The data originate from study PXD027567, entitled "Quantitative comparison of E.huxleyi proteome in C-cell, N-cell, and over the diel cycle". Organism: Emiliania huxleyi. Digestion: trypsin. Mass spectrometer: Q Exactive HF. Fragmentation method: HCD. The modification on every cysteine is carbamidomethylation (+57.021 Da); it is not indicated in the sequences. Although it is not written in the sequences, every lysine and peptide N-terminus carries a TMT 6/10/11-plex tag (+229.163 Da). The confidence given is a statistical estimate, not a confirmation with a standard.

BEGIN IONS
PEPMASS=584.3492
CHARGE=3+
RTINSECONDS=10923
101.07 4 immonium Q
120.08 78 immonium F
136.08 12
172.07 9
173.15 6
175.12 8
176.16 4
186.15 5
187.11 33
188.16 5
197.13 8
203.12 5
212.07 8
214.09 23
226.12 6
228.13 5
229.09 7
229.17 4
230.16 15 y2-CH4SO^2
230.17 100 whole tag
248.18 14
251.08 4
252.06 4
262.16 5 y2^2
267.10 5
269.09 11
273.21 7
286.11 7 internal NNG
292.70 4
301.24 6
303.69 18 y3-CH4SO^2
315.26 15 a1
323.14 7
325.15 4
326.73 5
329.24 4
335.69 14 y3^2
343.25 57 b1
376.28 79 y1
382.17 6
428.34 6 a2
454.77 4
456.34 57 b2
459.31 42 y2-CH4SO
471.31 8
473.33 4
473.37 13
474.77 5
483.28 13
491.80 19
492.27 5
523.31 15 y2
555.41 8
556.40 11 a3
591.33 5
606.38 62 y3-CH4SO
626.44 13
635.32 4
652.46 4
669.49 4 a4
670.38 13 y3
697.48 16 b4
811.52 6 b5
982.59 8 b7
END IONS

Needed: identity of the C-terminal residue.
K (lysine).

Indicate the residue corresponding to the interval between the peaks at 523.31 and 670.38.
A residue mass of 147.07, that of phenylalanine (F), matches the observed gap of 147.07.

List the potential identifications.
1) LLQINNGVFM[+15.9949]K	0.99

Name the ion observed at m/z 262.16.
That peak, m/z 262.16, is y2^2: the last 2 residues (MK), charge 2+.

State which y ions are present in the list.
y1, y2 and y3.

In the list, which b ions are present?
b1, b2, b4, b5 and b7.

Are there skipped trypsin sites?
Zero.